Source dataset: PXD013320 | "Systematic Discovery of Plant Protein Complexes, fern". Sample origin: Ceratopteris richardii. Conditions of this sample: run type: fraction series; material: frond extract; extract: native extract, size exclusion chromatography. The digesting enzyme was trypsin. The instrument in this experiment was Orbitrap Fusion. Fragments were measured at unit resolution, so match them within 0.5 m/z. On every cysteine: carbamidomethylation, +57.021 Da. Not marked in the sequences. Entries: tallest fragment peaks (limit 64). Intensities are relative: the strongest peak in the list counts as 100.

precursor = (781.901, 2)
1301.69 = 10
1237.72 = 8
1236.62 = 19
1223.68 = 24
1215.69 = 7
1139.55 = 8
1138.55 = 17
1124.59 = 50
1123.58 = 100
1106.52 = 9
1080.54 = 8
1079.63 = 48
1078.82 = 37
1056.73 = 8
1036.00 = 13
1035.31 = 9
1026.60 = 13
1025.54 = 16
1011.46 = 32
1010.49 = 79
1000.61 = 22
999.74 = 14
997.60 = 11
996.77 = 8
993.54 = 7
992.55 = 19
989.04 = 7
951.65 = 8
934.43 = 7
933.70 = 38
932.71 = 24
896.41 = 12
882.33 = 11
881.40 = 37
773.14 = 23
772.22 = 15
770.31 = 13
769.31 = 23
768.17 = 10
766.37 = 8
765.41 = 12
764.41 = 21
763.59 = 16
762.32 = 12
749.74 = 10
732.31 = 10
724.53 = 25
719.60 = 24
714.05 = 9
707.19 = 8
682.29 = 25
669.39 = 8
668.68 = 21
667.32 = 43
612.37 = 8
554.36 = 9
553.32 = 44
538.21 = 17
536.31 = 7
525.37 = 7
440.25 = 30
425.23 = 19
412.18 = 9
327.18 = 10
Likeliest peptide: DPNLLETLEIYDK
Confidence in the match: 99%
Chemical formula: C70H111N15O25 | Explained intensity: 56% | Backbone bonds with an ion: 9 of 12 | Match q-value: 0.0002
Peaks accounted for: y3 (425.23), y4 (538.21), y5 (667.32), y7 (881.40), y8 (1010.49), y9 (1123.58), y10 (1236.62), y12 2+ (724.53), b3 (327.18), b4 (440.25), b5 (553.32), b6 (682.29), b8 (896.41), b9 (1025.54), b10 (1138.55), b11 (1301.69), y9-NH3 (1106.52), b5-NH3 (536.31), a4 (412.18), a5 (525.37), precursor-H2O 2+ (773.14), b5 M+1 (554.36), y7 M+1 (882.33), y8 M+1 (1011.46), b9 M+1 (1026.60), y9 M+1 (1124.59), b10 M+1 (1139.55), y10 M+1 (1237.72)